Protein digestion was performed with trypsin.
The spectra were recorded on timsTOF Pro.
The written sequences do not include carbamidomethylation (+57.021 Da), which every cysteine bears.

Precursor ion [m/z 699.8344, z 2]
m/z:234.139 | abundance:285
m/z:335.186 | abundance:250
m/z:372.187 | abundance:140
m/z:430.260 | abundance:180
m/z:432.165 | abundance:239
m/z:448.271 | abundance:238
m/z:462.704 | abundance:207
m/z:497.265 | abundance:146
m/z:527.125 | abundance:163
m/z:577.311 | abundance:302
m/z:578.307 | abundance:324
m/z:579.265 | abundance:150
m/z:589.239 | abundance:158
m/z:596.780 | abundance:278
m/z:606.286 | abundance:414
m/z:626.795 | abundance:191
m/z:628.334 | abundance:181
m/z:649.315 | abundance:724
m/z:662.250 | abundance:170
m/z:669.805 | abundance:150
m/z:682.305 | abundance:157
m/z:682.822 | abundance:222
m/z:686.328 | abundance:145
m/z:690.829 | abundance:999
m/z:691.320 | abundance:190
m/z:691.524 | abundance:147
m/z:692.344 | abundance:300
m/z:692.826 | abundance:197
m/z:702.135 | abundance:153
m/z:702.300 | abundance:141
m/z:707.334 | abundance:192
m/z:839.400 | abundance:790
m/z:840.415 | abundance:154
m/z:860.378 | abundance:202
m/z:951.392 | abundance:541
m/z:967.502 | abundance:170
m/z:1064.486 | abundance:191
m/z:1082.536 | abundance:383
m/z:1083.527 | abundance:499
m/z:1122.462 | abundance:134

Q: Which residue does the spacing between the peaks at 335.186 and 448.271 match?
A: Spacing 113.085 -> leucine or isoleucine (L/I), residue mass 113.084.

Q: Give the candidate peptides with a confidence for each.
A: TSQDKFDEITSK, probability 0.99

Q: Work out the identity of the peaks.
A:
ion	m/z
y2	234.139
y3	335.186
int QDK	372.187
y4-H2O	430.260
b4	432.165
y4	448.271
y5	577.311
y10-H2O++	596.780
b11++	626.795
y11++	649.315
precursor-H2O++	690.829
precursor-NH3++	691.320
y6	692.344
b6	707.334
y7	839.400
b8	951.392
y8	967.502
b9	1064.486
y9	1082.536

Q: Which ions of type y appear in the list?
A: y2, y3, y4, y5, y6, y7, y8, y9 and y11.

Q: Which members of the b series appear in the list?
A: b4, b6, b8, b9 and b11.

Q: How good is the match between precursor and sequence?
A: With a calculated m/z of 699.8410, the error comes to -9.4 ppm.